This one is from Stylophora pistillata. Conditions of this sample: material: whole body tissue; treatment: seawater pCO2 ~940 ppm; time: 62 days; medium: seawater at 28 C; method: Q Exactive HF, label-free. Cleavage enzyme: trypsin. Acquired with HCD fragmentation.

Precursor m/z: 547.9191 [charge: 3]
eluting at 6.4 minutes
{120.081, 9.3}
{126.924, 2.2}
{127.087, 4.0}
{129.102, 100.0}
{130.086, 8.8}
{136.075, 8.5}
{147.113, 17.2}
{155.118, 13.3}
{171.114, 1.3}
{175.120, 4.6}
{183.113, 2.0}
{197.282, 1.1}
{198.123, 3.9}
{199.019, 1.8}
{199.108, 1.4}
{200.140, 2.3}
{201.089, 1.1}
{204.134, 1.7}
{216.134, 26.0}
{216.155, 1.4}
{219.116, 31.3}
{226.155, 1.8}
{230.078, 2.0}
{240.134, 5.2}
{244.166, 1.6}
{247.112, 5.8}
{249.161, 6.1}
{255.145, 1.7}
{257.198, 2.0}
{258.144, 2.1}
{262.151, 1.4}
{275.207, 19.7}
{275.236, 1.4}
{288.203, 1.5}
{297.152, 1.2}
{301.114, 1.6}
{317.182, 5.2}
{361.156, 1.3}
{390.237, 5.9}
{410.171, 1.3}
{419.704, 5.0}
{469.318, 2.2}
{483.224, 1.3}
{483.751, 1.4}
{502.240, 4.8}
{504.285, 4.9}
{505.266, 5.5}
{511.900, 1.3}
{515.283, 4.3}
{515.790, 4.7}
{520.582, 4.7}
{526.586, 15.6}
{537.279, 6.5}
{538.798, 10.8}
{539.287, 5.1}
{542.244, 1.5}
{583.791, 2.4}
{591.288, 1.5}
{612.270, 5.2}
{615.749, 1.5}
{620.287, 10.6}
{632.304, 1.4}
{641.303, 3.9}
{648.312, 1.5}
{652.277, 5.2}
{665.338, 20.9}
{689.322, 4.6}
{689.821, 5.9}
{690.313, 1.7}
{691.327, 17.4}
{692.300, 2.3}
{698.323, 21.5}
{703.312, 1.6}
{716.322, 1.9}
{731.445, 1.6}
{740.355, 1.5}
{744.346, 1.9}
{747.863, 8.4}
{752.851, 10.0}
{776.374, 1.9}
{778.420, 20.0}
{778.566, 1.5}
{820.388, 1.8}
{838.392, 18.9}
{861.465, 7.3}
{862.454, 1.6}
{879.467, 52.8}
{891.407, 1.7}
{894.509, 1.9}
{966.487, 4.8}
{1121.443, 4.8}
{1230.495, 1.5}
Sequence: M(+15.99)VNDAEKFADDDKK (firm)
Theoretical neutral mass: 1640.7352 Da
Matched intensity: 52%
Bonds covered: 12 of 13
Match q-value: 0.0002
Protein match: 78 kDa glucose-regulated protein (HSPA5, A0A2B4RB99)
Organism: Stylophora pistillata
Residues the ladder does not order: A5-E6
Matched peaks:
120.081: imm F
129.102: y1-H2O
130.086: y1-NH3
147.113: y1
183.113: b2-CH4SO
219.116: a2
247.112: b2
257.198: y2-H2O
275.207: y2
301.114: internal NDA
361.156: b3
390.237: y3
419.704: y7 2+
483.224: b5-CH4SO
483.751: y8 2+
505.266: y4
526.586: p-CH4SO 3+
542.244: p-NH3 3+
583.791: y10 2+
620.287: y5
632.304: y11-H2O 2+
641.303: y11 2+
689.322: y12-H2O 2+
689.821: y12-NH3 2+
691.327: y6
698.323: y12 2+
740.355: b7-CH4SO
747.863: y13 2+
820.388: y7-H2O
838.392: y7
966.487: y8